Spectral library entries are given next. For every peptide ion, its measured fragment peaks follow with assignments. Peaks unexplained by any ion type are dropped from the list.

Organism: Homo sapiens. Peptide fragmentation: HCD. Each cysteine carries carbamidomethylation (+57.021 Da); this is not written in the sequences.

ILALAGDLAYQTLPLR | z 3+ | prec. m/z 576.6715
599.385 (rel. int. 999) <y5>
385.255 (rel. int. 790) <y3>
136.075 (rel. int. 786) <imm. Y>
727.443 (rel. int. 648) <y6>
199.180 (rel. int. 459) <a2>
890.506 (rel. int. 406) <y7>
498.339 (rel. int. 357) <y4>
227.174 (rel. int. 308) <b2>
654.379 (rel. int. 301) <b7>
298.210 (rel. int. 244) <b3>
961.541 (rel. int. 220) <y8>
185.127 (rel. int. 193) <int LA>
157.133 (rel. int. 187) <int LA-CO>
838.494 (rel. int. 182) <b9>
175.118 (rel. int. 171) <y1>
355.218 (rel. int. 166) <y6-H2O^2+>
710.422 (rel. int. 157) <y6-NH3>
357.175 (rel. int. 149) <int LAGD>
709.434 (rel. int. 145) <y6-H2O>
292.127 (rel. int. 87) <int YQ>
943.522 (rel. int. 82) <y8-H2O>
368.230 (rel. int. 81) <y3-NH3>
767.458 (rel. int. 78) <b8>
369.245 (rel. int. 62) <int LALA>
193.130 (rel. int. 50) <y3^2+>
872.492 (rel. int. 49) <y7-H2O>
256.165 (rel. int. 47) <int ALA>
Est. probability: 0.99

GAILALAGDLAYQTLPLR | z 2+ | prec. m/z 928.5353
1246.674 (rel. int. 999) <y11>
1317.713 (rel. int. 737) <y12>
385.255 (rel. int. 673) <y3>
426.269 (rel. int. 524) <b5>
313.186 (rel. int. 385) <int ALAG>
890.505 (rel. int. 364) <y7>
1430.796 (rel. int. 358) <y13>
961.542 (rel. int. 354) <y8>
242.149 (rel. int. 331) <b3>
1074.634 (rel. int. 258) <y9>
398.275 (rel. int. 229) <a5>
1501.831 (rel. int. 214) <y14>
539.354 (rel. int. 200) <b6>
1189.656 (rel. int. 192) <y10>
498.341 (rel. int. 185) <y4>
727.441 (rel. int. 171) <y6>
355.234 (rel. int. 147) <b4>
599.388 (rel. int. 136) <y5>
175.118 (rel. int. 103) <y1>
511.359 (rel. int. 96) <a6>
782.433 (rel. int. 90) <b9>
610.395 (rel. int. 87) <b7>
298.213 (rel. int. 80) <int AIL>
185.128 (rel. int. 71) <int AI>
136.075 (rel. int. 69) <imm. Y>
582.393 (rel. int. 52) <a7>
369.246 (rel. int. 47) <int AILA>
368.227 (rel. int. 46) <y3-NH3>
327.237 (rel. int. 46) <a4>
357.174 (rel. int. 45) <int LAGD>
Est. probability: 0.99

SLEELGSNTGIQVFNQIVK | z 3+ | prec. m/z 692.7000
173.129 (rel. int. 999) <a2>
201.123 (rel. int. 502) <b2>
129.102 (rel. int. 276) <y1-H2O>
120.081 (rel. int. 243) <imm. F>
748.434 (rel. int. 208) <y6>
147.113 (rel. int. 175) <y1>
101.071 (rel. int. 160) <imm. Q>
243.134 (rel. int. 123) <int LE>
215.139 (rel. int. 115) <int LE-CO>
130.086 (rel. int. 113) <y1-NH3>
847.506 (rel. int. 113) <y7>
390.176 (rel. int. 107) <int FNQ>
975.562 (rel. int. 97) <y8>
601.369 (rel. int. 90) <y5>
259.092 (rel. int. 90) <int EE>
243.109 (rel. int. 88) <int NQ>
102.055 (rel. int. 88) <imm. E>
958.540 (rel. int. 81) <y8-NH3>
143.118 (rel. int. 80) <int LG-CO>
183.113 (rel. int. 69) <b2-H2O>
330.164 (rel. int. 68) <b3>
246.181 (rel. int. 64) <y2>
489.245 (rel. int. 60) <int QVFN>
171.113 (rel. int. 53) <int LG>
459.206 (rel. int. 51) <b4>
242.150 (rel. int. 46) <int IQ>
372.178 (rel. int. 43) <int LEE>
231.096 (rel. int. 40) <int EE-CO>
359.264 (rel. int. 39) <y3>
Est. probability: 0.90

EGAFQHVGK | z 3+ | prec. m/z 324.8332
120.080 (rel. int. 999) <imm. F>
440.260 (rel. int. 388) <y4>
358.196 (rel. int. 381) <y6^2+>
204.133 (rel. int. 316) <y2>
551.292 (rel. int. 233) <y5-NH3>
303.201 (rel. int. 208) <y3>
191.117 (rel. int. 197) <int AF-CO>
237.134 (rel. int. 196) <int HV>
169.060 (rel. int. 192) <b2-H2O>
129.102 (rel. int. 183) <y1-H2O>
276.149 (rel. int. 148) <y5-NH3^2+>
568.318 (rel. int. 144) <y5>
413.191 (rel. int. 131) <int FQH>
157.097 (rel. int. 130) <int VG>
209.139 (rel. int. 115) <int HV-CO>
147.112 (rel. int. 109) <y1>
715.385 (rel. int. 106) <y6>
130.086 (rel. int. 93) <y1-NH3>
393.715 (rel. int. 66) <y7^2+>
365.191 (rel. int. 64) <int QHV>
186.123 (rel. int. 62) <y2-H2O>
266.123 (rel. int. 57) <int QH>
220.633 (rel. int. 57) <y4^2+>
129.065 (rel. int. 57) <int GA>
512.260 (rel. int. 52) <int FQHV>
284.662 (rel. int. 45) <y5^2+>
422.215 (rel. int. 43) <int QHVG>
219.111 (rel. int. 34) <int AF>
187.107 (rel. int. 30) <y2-NH3>
294.154 (rel. int. 25) <int HVG>
262.812 (rel. int. 23) <y7^3+>
422.252 (rel. int. 23) <y4-H2O>
Est. probability: 0.99